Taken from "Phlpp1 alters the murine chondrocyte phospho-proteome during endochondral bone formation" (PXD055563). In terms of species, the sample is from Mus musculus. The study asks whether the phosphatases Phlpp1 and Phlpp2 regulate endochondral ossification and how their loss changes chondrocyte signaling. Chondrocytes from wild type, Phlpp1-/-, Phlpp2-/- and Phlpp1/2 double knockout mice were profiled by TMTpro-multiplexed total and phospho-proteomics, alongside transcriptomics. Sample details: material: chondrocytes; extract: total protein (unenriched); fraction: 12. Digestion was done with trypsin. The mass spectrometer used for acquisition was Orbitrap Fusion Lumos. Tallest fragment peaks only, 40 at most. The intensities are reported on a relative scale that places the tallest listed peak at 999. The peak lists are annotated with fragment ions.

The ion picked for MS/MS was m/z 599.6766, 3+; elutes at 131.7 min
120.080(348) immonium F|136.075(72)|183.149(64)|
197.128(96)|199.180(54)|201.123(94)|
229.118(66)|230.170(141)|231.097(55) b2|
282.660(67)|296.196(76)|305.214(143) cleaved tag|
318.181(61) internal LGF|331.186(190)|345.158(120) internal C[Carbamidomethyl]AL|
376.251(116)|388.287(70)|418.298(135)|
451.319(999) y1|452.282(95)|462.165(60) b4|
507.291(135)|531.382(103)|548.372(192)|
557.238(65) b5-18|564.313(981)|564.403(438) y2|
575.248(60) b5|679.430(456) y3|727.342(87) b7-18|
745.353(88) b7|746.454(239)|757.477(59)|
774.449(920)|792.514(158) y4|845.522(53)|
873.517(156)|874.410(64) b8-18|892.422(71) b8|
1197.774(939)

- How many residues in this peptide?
  13 amino acid residues.

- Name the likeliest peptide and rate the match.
    TEC[Carbamidomethyl]ALLGFLLDLK[TMTpro] | very strong